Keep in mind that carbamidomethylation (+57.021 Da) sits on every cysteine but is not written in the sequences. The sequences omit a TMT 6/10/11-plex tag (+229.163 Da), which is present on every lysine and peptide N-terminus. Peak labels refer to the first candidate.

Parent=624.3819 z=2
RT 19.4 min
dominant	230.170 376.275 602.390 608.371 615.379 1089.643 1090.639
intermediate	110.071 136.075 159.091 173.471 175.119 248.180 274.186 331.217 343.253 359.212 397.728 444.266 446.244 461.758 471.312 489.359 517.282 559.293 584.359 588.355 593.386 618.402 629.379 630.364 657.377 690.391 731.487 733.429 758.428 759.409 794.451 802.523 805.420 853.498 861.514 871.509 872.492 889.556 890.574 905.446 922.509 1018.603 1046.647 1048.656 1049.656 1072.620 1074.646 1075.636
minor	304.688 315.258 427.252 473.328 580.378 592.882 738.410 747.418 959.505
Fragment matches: 615.38: precursor-H2O++, 230.17: intact tag, 376.28: y1, 489.36: y2, 759.41: b5, 618.40: y3, 359.21: b1, 889.56: y6, 872.49: b6, 630.36: b4, 517.28: b3, 446.24: b2, 802.52: y5, 731.49: y4, 331.22: a1, 427.25: int. ALEL
Top candidate: ESALELK
Confidence in the match: 99%
Runners-up: none in contention
Modified residues: only the fixed ones | Molecular formula: C50[13C]8H100N10[15N]2O17 | Calculated monoisotopic mass: 1246.7538 Da | Intensity explained: 37% | Precursor neutral mass: 1246.749 Da | Order taken from the database: none

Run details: The material is from Thermochaetoides thermophila. Conditions of this sample: strain: CGMCC 3.17990; material: mycelium; medium: CCM medium; time: 3 days growth; temperature: 30, 50 and 55 °C mixed in one TMT set; fraction: 12. Digestion was done with trypsin. The spectra come from Q Exactive Plus, and fragmentation was by HCD.